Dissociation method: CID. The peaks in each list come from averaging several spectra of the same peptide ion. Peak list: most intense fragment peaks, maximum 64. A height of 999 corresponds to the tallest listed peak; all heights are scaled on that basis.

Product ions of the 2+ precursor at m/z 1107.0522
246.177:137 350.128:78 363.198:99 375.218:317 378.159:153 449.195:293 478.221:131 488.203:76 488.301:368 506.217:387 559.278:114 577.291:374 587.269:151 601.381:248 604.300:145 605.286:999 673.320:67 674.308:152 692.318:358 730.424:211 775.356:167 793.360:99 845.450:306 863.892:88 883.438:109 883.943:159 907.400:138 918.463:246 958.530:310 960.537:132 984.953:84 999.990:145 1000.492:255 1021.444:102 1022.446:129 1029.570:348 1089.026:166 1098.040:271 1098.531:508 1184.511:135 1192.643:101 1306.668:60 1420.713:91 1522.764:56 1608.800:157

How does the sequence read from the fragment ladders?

The precursor is at m/z 1107.0522, its charge is 2+, and its neutral mass is 2212.090 Da.

The y ions, taken from the C-terminus, build up from water plus a proton (19.018):
y2 246.177: +227.159 = a gap that could be K + V
y3 375.218: +129.041 = E
y4 488.301: +113.083 = L/I
y5 601.381: +113.080 = L/I
y6 730.424: +129.043 = E
y7 845.450: +115.026 = D
y8 958.530: +113.080 = L/I
y9 1029.570: +71.040 = A
y11 1306.668: +277.098 = a gap that could be N + Y
y12 1420.713: +114.045 = N
y14 1608.800: +188.087 = a gap that could be S + T
Last y ion to MH+: 604.30 = a gap, not read here

b ladder, starting at 1.007 for a proton, read from the N-terminus:
b? 378.159: +377.152 = a gap, not read here
b? 449.195: +71.036 = A
b? 506.217: +57.022 = G
b? 605.286: +99.069 = V
b? 692.318: +87.032 = S
b? 793.360: +101.042 = T
b? 907.400: +114.040 = N
b? 1021.444: +114.044 = N
b? 1184.511: +163.067 = Y

Result: <377.152>AGVSTNNYALDELLE<227.159>, incomplete where a mass is shown. Any L could be I.

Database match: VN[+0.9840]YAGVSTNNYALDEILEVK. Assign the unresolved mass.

377.152 Da is VN[+0.9840]Y, whose residues add up to 377.159.
227.159 Da is VK, whose residues add up to 227.163.
The peptide's calculated mass is 2212.090 Da.

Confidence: 99%
Annotated peaks: y2+ at 246.177 | y3+ at 375.218 | y4+ at 488.301 | y5+ at 601.381 | y6+ at 730.424 | y7+ at 845.450 | y8+ at 958.530 | y9+ at 1029.570 | y11+ at 1306.668 | y12+ at 1420.713 | y14+ at 1608.800 | y17++ at 918.463 | y18++ at 999.990 | b3+ at 378.159 | b4+ at 449.195 | b5+ at 506.217 | b6+ at 605.286 | b7+ at 692.318 | b8+ at 793.360 | b9+ at 907.400 | b10+ at 1021.444 | b11+ at 1184.511 | b5-H2O+ at 488.203 | b6-H2O+ at 587.269 | b7-H2O+ at 674.308 | b8-H2O+ at 775.356 | a5+ at 478.221 | a6+ at 577.291 | p-H2O++ at 1098.040 | p-NH3++ at 1098.531 | internal N[+0.9840]YA at 350.128 | y18++ iso1 at 1000.492 | b10+ iso1 at 1022.446